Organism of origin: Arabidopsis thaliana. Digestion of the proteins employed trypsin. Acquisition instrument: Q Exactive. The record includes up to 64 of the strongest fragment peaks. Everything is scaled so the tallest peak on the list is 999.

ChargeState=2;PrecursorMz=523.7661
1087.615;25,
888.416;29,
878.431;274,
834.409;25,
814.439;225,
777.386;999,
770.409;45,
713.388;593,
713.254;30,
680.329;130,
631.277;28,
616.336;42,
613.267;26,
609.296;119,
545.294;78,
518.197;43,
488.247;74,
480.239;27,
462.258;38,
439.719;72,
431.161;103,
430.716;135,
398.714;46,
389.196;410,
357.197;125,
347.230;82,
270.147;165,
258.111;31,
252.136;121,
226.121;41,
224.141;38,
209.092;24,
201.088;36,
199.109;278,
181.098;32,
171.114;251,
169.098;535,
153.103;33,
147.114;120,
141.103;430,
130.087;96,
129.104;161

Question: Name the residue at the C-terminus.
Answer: Lysine (K).

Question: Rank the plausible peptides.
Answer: APTPAM(ox)DSLK
Estimated confidence: secure

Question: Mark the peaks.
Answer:
ion	m/z
y1	147.114
y3	347.230
y4	462.258
y5	609.296
y6	680.329
y7	777.386
y7++	389.196
y8	878.431
y8++	439.719
y9++	488.247
b2	169.098
b3	270.147
y1-H2O	129.104
y1-NH3	130.087
y5-CH4SO	545.294
y6-CH4SO	616.336
y7-CH4SO	713.388
y7-CH4SO++	357.197
y8-CH4SO	814.439
y8-H2O++	430.716
b3-H2O	252.136
a2	141.103
int(PT-CO)	171.114
int(PT-H2O)	181.098
int(PT)	199.109
int(PAM(ox)D)	431.161
int(PAM(ox)DS)	518.197
int(PAM(ox)DSL)	631.277

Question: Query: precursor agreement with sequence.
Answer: The m/z should be 523.7630 in theory, so the error is +6.0 ppm.